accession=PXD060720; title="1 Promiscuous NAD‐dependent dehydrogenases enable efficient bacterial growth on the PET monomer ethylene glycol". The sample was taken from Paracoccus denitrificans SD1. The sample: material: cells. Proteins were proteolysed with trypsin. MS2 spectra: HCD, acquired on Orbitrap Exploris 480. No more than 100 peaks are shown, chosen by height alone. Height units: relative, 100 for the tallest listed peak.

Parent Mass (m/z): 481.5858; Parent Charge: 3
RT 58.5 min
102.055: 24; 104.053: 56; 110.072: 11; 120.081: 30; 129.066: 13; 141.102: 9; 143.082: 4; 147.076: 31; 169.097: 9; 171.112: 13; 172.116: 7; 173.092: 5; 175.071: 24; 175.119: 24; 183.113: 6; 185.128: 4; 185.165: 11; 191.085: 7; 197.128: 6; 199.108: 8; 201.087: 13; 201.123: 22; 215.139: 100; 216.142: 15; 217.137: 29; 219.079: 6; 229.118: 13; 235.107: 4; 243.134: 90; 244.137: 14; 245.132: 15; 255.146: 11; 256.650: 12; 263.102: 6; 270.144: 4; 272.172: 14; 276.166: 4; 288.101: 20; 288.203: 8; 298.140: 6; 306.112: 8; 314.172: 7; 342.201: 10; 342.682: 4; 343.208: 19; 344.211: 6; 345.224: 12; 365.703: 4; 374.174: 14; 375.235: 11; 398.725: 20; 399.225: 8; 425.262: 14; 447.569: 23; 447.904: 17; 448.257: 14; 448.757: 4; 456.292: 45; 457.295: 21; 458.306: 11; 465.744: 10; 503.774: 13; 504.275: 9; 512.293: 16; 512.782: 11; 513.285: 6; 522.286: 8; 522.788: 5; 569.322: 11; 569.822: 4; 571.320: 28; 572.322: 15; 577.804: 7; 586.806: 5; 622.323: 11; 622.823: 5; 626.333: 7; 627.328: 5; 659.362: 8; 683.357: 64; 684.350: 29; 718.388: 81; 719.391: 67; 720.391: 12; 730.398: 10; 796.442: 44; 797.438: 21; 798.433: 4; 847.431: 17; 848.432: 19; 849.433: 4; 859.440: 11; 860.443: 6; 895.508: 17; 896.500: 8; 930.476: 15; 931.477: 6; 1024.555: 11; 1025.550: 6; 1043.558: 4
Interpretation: SSMLEVLGSNHIR (prob. 99%)
Molecular formula: C60H103N19O20S
Calculated mass: 1441.7347 Da
Precursor mass error: +0.6 ppm
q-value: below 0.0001
From protein: Binding-protein-dependent transport systems inner membrane component (Pden_1327, A1B1N8)
Taxon: Paracoccus denitrificans
Peak annotations: 175.12 y1, 288.20 y2, 425.26 y3, 626.33 y5, 683.36 y6, 796.44 y7, 398.73 y7(2+), 895.51 y8, 448.26 y8(2+), 1024.56 y9, 512.78 y9(2+), 569.32 y10(2+), 175.07 b2, 306.11 b3, 503.77 y9-H2O(2+), 288.10 b3-H2O, 147.08 a2, 342.20 int. LEV, 374.17 int. MLE, 399.23 int. EVLG, 102.06 Imm-E, 104.05 Imm-M, 110.07 Imm-H, 448.76 y8(2+) isotope, 504.28 y9-H2O(2+) isotope, 513.29 y9(2+) isotope, 569.82 y10(2+) isotope, 797.44 y7 isotope, 1025.55 y9 isotope
Likely also present: TPAELAEAFHVTR, charge 3, m/z 481.25; its peaks: 199.11 b2, 270.14 b3, 276.17 y2, 375.24 y3, 512.29 y4, 659.36 y5, 730.40 y6, 859.44 y7, 930.48 y8, 1043.56 y9